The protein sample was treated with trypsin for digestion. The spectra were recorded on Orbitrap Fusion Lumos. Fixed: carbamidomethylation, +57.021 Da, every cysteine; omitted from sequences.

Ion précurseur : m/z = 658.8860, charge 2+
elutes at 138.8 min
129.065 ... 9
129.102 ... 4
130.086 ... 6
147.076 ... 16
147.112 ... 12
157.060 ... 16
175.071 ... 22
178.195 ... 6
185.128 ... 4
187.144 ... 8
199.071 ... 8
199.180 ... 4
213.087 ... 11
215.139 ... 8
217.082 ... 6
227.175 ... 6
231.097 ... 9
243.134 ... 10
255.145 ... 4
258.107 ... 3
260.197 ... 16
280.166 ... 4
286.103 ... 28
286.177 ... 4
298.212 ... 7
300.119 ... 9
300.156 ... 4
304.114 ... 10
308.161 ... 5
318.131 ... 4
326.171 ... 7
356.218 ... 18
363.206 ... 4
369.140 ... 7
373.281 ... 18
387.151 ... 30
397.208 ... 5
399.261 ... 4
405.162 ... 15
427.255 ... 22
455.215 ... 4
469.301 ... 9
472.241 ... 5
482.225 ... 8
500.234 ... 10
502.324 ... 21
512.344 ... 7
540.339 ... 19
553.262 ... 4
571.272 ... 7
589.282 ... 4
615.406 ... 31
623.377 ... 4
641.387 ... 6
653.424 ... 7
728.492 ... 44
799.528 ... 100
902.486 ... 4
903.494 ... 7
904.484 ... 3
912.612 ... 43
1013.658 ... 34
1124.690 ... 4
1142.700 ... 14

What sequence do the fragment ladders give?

At charge 2+, a precursor m/z of 658.8860 gives a neutral mass of 1315.757 Da.

y ions: C-terminus first, starting mass water plus a proton (19.018):
y1 147.112: +128.094 = K
y2 260.197: +113.085 = L/I
y3 373.281: +113.084 = L/I
y4 502.324: +129.043 = E
y5 615.406: +113.082 = L/I
y6 728.492: +113.086 = L/I
y7 799.528: +71.036 = A
y8 912.612: +113.084 = L/I
y9 1013.658: +101.046 = T
y10 1142.700: +129.042 = E
Whole peptide (MH+) minus the last y ion: 174.06 = possibly S + S

b ions in order from the N-terminus, measured from a proton (1.007):
b2 175.071: +174.064 = possibly S + S
b3 304.114: +129.043 = E
b4 405.162: +101.048 = T
b6 589.282: +184.120 = a gap that fits A + L/I (order open)

Combined: <174.064>ETLALLELLK. These steps give only the mass of each gap. L is written for L/I.

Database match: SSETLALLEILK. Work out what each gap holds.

The gap of 174.064 is SS, calculated 174.064.
The whole peptide comes to 1315.760 Da, against 1315.757 measured.

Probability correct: 0.99
Annotation: 799.53 is y7, 728.49 is y6, 912.61 is y8, 1013.66 is y9, 615.41 is y5, 387.15 is b4-18, 286.10 is b3-18, 175.07 is b2, 427.26 is int ALLE, 502.32 is y4, 373.28 is y3, 356.22 is int LLE, 147.08 is a2, 260.20 is y2, 157.06 is b2-18, 405.16 is b4, 1142.70 is y10, 147.11 is y1, 213.09 is int ET-18, 304.11 is b3, 500.23 is b5-18, 243.13 is int LE, 300.12 is int SET-18, 469.30 is int LLEI, 231.10 is int ET, 215.14 is int TL, 187.14 is int TL-28, 199.07 is int SE-18, 571.27 is b6-18, 298.21 is int LAL, 130.09 is y1-17, 217.08 is int SE, 227.18 is int LL, 1124.69 is y10-18, 129.10 is y1-18, 318.13 is int SET, 286.18 is int TLA, 399.26 is int TLAL, 589.28 is b6, 185.13 is int LA, 199.18 is int LL-28